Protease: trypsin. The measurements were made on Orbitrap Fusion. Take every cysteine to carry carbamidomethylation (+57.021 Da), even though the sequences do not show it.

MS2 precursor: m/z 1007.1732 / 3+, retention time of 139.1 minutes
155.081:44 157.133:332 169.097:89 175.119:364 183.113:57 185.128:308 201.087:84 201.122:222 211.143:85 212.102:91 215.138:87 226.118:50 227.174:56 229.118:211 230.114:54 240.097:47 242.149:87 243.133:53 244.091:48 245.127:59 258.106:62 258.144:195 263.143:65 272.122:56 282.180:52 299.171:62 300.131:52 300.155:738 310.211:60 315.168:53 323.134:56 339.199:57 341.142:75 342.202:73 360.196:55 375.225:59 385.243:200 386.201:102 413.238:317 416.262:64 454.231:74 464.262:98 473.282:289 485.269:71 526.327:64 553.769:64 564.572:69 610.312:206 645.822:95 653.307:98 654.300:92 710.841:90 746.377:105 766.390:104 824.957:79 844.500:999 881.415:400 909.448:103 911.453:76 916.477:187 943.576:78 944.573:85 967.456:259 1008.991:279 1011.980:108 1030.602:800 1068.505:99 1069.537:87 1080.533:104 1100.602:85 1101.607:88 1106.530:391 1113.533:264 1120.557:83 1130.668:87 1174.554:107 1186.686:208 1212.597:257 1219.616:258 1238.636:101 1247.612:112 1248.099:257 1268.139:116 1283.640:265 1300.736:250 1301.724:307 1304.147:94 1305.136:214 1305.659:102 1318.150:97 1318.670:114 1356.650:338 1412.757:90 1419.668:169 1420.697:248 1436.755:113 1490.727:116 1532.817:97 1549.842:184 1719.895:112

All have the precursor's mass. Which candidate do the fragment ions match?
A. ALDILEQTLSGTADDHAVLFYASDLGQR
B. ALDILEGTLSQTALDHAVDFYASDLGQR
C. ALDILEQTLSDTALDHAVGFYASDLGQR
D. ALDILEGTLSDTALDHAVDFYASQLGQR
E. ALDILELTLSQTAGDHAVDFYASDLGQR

C; ALDILEQTLSDTALDHAVGFYASDLGQR. Series b and y, matched ions: 13 for A, 11 for B, 18 for C, 12 for D and 11 for E.

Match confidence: 0.99
Peaks accounted for: 300.155 (b3); 175.119 (y1); 157.133 (a2); 413.238 (b4); 185.128 (b2); 473.282 (y4); 1283.640 (y12); 1113.533 (y10); 1212.597 (y11); 1420.697 (y13); 385.243 (a4); 1247.612 (y23^2); 1011.980 (y19^2); 1174.554 (y22-NH3^2); 746.377 (y7); 766.390 (b7-NH3); 909.448 (y8); 1068.505 (y20^2); 1304.147 (y24^2); 710.841 (y13^2); 342.202 (int LDI); 526.327 (b5); 299.171 (int LGQ); 360.196 (y3)
Probable co-eluting peptide: AAMEIHLDPGALAEATGANGVSVPALVAAFR (3+), giving 464.262 (y4); 653.307 (b6); 844.500 (y8); 881.415 (b8); 943.576 (y9); 1030.602 (y10); 1106.530 (b11); 1186.686 (y12); 1219.616 (b12); 1300.736 (y13); 1490.727 (b15)